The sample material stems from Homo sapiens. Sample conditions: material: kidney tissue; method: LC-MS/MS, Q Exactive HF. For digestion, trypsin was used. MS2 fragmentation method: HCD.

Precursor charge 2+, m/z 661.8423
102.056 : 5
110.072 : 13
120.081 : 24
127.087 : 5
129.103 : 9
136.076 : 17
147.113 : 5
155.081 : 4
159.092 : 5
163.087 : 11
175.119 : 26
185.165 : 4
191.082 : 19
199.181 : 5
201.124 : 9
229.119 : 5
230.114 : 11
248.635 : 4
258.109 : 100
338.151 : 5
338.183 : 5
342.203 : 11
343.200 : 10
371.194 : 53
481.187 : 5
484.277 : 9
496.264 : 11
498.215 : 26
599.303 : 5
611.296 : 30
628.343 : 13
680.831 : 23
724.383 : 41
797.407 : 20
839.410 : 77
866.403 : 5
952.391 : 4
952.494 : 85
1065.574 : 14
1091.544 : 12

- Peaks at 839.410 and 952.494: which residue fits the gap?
  Delta = 113.084; match: leucine or isoleucine (L/I) (residue mass 113.084).

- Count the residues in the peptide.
  It has 10 residues.

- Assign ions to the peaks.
  imm Y 136.08; y1 175.12; int(ID-CO) 201.12; int(ID) 229.12; a2 230.11; b2 258.11; y2 338.18; int(IID) 342.20; a3 343.20; b3 371.19; y3-NH3 481.19; b4 484.28; y3 498.22; b5 599.30; y4 611.30; y5 724.38; y6 839.41; y7 952.49; y8 1065.57

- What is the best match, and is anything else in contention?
  [Carbamyl]-DVIIDLLC[Carbamidomethyl]YR
Estimated probability: 99%

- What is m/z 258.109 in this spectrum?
  The peak at m/z 258.109 belongs to b2, i.e. the first 2 residues (DV), charge 1+.

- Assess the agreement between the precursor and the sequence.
  We calculate m/z 661.8423, so the error is 0.0 ppm.